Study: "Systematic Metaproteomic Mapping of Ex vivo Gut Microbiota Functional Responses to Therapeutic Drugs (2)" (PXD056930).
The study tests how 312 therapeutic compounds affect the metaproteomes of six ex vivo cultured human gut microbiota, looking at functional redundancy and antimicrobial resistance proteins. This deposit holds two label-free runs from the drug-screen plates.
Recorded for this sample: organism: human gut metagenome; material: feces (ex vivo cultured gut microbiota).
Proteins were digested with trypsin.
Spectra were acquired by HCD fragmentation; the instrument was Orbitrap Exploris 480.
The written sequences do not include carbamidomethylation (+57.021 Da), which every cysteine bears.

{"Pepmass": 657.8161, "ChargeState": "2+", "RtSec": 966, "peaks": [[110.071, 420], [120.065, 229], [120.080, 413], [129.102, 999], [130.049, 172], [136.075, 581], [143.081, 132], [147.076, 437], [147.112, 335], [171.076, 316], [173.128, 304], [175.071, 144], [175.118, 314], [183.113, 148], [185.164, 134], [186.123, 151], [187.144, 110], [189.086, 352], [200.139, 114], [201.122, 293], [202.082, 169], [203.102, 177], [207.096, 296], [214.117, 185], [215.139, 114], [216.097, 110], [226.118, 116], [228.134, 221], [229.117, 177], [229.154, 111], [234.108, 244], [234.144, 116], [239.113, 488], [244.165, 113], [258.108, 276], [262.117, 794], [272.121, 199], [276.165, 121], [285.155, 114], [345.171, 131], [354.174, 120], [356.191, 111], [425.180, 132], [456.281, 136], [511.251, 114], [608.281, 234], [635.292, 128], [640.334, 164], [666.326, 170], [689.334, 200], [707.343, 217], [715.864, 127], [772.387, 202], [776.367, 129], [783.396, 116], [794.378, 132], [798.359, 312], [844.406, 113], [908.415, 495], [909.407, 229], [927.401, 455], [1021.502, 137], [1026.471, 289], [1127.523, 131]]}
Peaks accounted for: imm. H (110.071), y1 (120.065), y2-H2O (189.086), y2 (207.096), b2 (239.113), b7-H2O++ (345.171), b7++ (354.174), b10++ (511.251), b6 (608.281), b7-H2O (689.334), b7 (707.343), b8-H2O (776.367), b8 (794.378), b9 (908.415), b10 (1021.502)
Ranking: {"HTPGNTVSNLSST": "99%"}
PTMs: none; Molecular formula: C53H87N17O22; Calculated monoisotopic mass: 1313.6212 Da; Precursor mass error: -2.7 ppm; Backbone bonds with an ion: 8 of 12; Measured neutral mass: 1313.618 Da; Cleavage: one end was not made by the enzyme; Residues whose order the peaks leave open: H1-T2, P3-T6